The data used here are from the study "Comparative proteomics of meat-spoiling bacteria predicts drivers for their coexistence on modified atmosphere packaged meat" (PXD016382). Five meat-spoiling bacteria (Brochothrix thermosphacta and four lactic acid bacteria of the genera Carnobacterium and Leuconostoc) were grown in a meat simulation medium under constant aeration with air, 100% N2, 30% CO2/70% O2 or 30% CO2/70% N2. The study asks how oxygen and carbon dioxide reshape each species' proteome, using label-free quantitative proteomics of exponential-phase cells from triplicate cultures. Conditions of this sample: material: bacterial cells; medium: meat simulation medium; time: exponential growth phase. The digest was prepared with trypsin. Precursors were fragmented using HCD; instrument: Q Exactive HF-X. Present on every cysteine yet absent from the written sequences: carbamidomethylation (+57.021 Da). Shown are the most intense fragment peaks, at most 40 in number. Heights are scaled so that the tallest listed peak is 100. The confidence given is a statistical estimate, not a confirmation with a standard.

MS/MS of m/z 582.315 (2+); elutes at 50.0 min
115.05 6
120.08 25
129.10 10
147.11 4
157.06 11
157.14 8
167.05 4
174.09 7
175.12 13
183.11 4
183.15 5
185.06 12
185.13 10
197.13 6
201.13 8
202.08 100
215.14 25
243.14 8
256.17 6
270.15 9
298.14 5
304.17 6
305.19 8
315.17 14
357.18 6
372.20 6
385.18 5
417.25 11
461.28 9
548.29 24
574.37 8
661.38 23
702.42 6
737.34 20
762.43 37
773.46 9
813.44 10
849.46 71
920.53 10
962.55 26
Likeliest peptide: SNLSTLMLER - firm, 99%
Calculated monoisotopic mass: 1162.6016 Da; Explained intensity: 67%; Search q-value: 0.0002; Residues the ladder does not order: S1-N2
Annotation: 174.09 [a2] | 175.12 [y1] | 183.11 [LS-H2O internal] | 185.06 [b2-NH3] | 197.13 [TL-H2O internal] | 201.13 [LS internal] | 202.08 [b2] | 215.14 [TL internal] | 298.14 [b3-NH3] | 304.17 [y2] | 315.17 [b3] | 385.18 [b4-NH3] | 417.25 [y3] | 548.29 [y4] | 661.38 [y5] | 762.43 [y6] | 849.46 [y7] | 962.55 [y8]
Probable second peptide in the scan: EIFAQLGVTGK, 2+, precursor 581.84. Ions: 147.11 [y1] | 243.14 [b2] | 305.19 [y3] | 461.28 [y5] | 574.37 [y6] | 702.42 [y7] | 773.46 [y8] | 920.53 [y9]